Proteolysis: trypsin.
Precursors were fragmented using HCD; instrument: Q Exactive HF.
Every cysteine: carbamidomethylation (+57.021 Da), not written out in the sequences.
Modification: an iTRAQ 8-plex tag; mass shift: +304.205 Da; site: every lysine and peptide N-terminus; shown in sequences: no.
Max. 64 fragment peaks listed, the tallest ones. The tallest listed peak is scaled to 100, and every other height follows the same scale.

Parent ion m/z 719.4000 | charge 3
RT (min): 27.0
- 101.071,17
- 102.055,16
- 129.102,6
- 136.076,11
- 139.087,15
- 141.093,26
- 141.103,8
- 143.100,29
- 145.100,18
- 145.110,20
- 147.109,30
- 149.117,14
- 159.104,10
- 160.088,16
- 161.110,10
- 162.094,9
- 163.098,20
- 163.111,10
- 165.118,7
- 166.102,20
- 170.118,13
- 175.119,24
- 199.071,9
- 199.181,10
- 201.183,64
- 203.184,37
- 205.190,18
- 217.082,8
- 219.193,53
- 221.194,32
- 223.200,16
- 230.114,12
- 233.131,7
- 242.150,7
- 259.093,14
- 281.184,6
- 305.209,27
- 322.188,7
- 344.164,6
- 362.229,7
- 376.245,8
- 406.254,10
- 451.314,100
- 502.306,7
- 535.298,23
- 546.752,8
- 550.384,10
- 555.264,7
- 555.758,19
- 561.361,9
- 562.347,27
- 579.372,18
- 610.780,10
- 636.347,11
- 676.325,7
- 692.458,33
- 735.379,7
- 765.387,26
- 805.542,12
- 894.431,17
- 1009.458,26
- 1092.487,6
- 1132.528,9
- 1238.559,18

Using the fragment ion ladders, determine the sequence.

The neutral mass calculated from the precursor m/z 719.4000 and charge 3+ is 2155.178 Da.

The y ladder begins at 19.018 (water plus a proton) and is read from the C-terminus:
y1 451.314: +432.296 = K(+304.21)
y2 579.372: +128.058 = Q
y3 692.458: +113.086 = L/I
y4 805.542: +113.084 = L/I
From the last y ion up to MH+: 1350.64 = unidentified residues

b ladder (N-terminus first), start = proton (1.007):
b1 406.254: +405.247 = T with the terminal +304.21
b2 535.298: +129.044 = E
b3 636.347: +101.049 = T
b4 765.387: +129.040 = E
b5 894.431: +129.044 = E
b6 1009.458: +115.027 = D
b8 1238.559: +229.101 = possibly Q + T

Joining the ladders at b 1238.559 and y 805.542: 113.09 = L/I

Result: TETEED<gap 229.101>LLLQK, incomplete where a mass is shown. L stands for leucine or isoleucine, which have the same mass.

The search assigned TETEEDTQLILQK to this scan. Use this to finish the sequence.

The gap of 229.101 is TQ, calculated 229.106.
The peptide's calculated mass is 2155.183 Da.

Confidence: very high
What each peak is: {"Imm-Q": 101.07, "Imm-E": 102.06, "cleaved tag": 305.21, "b1": 406.25, "y1": 451.31, "b2": 535.30, "y2-H2O": 561.36, "y2-NH3": 562.35, "y2": 579.37, "b3": 636.35, "y3": 692.46, "b4": 765.39, "y4": 805.54, "b5": 894.43, "b6": 1009.46, "b7-H2O": 1092.49, "b8": 1238.56}